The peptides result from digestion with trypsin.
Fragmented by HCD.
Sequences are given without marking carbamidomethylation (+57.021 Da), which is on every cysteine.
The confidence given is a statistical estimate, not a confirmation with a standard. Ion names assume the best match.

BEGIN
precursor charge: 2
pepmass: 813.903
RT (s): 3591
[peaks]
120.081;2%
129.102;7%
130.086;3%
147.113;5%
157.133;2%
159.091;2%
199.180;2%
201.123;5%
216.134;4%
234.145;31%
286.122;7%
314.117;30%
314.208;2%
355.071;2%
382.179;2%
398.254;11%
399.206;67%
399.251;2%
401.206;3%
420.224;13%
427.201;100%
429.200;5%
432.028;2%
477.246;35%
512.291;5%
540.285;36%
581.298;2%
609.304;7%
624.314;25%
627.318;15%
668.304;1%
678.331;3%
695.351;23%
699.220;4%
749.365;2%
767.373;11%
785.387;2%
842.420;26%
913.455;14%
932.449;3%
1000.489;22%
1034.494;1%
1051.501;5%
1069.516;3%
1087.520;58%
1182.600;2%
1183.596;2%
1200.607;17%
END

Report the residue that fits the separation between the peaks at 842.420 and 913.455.
The spacing comes out at 71.035. That corresponds to alanine (A), residue mass 71.037.

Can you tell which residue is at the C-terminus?
That is lysine (K).

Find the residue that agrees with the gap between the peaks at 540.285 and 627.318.
Gap: 87.033 | Match: serine (S) | Residue mass: 87.032

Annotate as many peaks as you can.
147.113 -> y1 | 234.145 -> y2 | 420.224 -> y3 | 477.246 -> y4 | 624.314 -> y5 | 695.351 -> y6 | 842.420 -> y7 | 913.455 -> y8 | 1000.489 -> y9 | 1087.520 -> y10 | 1200.607 -> y11 | 314.117 -> b3 | 427.201 -> b4 | 540.285 -> b5 | 627.318 -> b6 | 785.387 -> b8 | 932.449 -> b9 | 129.102 -> y1-H2O | 130.086 -> y1-NH3 | 216.134 -> y2-H2O | 678.331 -> y6-NH3 | 1069.516 -> y10-H2O | 1182.600 -> y11-H2O | 609.304 -> b6-H2O | 767.373 -> b8-H2O | 286.122 -> a3 | 399.206 -> a4 | 512.291 -> a5 | 201.123 -> int. LS | 314.208 -> int. LLS | 120.081 -> immonium F | 159.091 -> immonium W | 1183.596 -> y11-H2O 13C

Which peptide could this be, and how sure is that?
  [Gln->pyro-Glu]-QMALLSSAFAFGWSK: 99%

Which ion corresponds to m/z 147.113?
The peak at m/z 147.113 is y1: the last residue (K), charge 1+.

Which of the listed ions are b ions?
b3, b4, b5, b6, b8 and b9.

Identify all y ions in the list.
y1, y2, y3, y4, y5, y6, y7, y8, y9, y10 and y11.

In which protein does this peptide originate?
Dynein axonemal intermediate chain 7 (DNAI7, Q6TDU7), residues 598 to 612.